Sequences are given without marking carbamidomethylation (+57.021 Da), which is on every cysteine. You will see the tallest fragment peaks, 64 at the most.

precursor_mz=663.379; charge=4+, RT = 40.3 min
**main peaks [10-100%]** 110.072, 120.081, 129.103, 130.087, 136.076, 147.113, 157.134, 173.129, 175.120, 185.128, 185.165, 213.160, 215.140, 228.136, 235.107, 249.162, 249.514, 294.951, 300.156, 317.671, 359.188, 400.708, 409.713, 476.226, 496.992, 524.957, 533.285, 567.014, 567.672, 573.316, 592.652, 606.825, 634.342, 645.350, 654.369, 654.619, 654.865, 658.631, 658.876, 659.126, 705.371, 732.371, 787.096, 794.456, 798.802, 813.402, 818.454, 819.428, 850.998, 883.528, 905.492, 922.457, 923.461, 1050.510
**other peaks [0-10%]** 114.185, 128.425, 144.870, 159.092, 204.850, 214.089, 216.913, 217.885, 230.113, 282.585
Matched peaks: 110.072 is immonium H; 175.120 is y1; 317.671 is y5 2+; 359.188 is b6-H2O 2+; 409.713 is b7-H2O 2+; 476.226 is b4-NH3; 533.285 is y4; 567.672 is y15 3+; 634.342 is y5; 658.631 is prec-H2O 4+; 658.876 is prec-NH3 4+; 659.126 is prec-NH3 4+ 13C; 705.371 is y6; 794.456 is y14 2+; 818.454 is y7; 850.998 is y15 2+; 905.492 is y8
Candidate: QQHVIETLIGKKQQISLATQMVR with an M+1 precursor
Chance of being right: 85%
Share of listed intensity explained: 44%
Source protein: T-complex protein 1 subunit epsilon (CCT5, P48643)
Location: 503-525
Organism: Homo sapiens
Order not shown by the fragments: Q1-L8, G10-I15, Q20-V22

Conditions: The sample analysed here came from Homo sapiens. The proteins were cleaved with trypsin. The data were collected using HCD fragmentation.